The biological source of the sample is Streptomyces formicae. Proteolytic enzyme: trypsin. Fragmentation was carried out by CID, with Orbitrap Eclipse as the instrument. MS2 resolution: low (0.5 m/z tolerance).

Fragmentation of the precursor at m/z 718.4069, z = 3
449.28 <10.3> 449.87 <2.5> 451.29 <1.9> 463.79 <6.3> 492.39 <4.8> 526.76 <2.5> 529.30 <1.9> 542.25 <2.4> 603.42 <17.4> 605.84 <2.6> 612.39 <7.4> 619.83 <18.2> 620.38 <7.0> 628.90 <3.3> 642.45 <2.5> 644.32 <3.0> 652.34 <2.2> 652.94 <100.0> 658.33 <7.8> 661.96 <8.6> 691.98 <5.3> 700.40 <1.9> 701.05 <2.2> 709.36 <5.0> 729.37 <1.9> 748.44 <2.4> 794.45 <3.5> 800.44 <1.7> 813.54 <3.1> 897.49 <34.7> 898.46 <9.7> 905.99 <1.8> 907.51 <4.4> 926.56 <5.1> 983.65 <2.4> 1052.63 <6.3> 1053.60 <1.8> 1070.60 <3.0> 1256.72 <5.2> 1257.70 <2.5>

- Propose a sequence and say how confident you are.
  [TMTpro]-QLGPLIGSWPAAPDLASR - secure

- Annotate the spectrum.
  y9 897.49 | b9-H2O^2 619.83 | b3 603.42 | y9^2 449.28 | y9 isotope 898.46 | y13-H2O^2 661.96 | y6 658.33 | b8-H2O 1052.63 | b9 1256.72 | b6 926.56 | b9^2 628.90 | b5 813.54 | b8 1070.60 | b9 isotope 1257.70 | b7 983.65 | b12^2 748.44 | y10^2 542.25 | y7 729.37 | b4 700.40 | y8 800.44

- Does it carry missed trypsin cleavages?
  No missed cleavages.